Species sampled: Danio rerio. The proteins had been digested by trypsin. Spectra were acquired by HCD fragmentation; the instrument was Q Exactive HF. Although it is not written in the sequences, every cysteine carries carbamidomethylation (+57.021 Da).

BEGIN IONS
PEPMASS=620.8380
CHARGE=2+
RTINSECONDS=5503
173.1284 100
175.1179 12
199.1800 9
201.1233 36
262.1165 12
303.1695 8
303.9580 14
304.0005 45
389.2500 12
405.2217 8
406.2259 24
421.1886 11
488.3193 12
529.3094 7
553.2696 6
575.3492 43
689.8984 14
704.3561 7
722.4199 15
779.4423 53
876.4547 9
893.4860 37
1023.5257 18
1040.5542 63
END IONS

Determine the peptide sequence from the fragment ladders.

For precursor m/z 620.8380 and charge 2+: neutral mass 1239.661 Da.

Start at 19.018 (water plus a proton) and follow the y series from the C-terminus:
y1 175.1179: +156.1001 = R
y3 389.2500: +214.1321 = possibly L/I + T
y4 488.3193: +99.0693 = V
y5 575.3492: +87.0299 = S
y6 722.4199: +147.0707 = F
y7 779.4423: +57.0224 = G
y8 893.4860: +114.0437 = N
y9 1040.5542: +147.0682 = F
Gap from the last y ion to MH+: 200.11 = possibly L/I + S, or T + V

The steps fix [200.11]FNGFSV[214.1321]R, where a mass stands for residues that they leave open.

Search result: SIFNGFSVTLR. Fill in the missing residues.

SI accounts for the 200.11 gap (calc. 200.116).
TL accounts for the 214.1321 gap (calc. 214.132).
Whole peptide: calculated 1239.661 Da, measured 1239.661.

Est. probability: 0.99
Peaks accounted for:
a2+ 173.1284
y1+ 175.1179
b2+ 201.1233
internal-FN 262.1165
y3+ 389.2500
y4+ 488.3193
y5+ 575.3492
y6+ 722.4199
y7+ 779.4423
y8-NH3+ 876.4547
y8+ 893.4860
y9-NH3+ 1023.5257
y9+ 1040.5542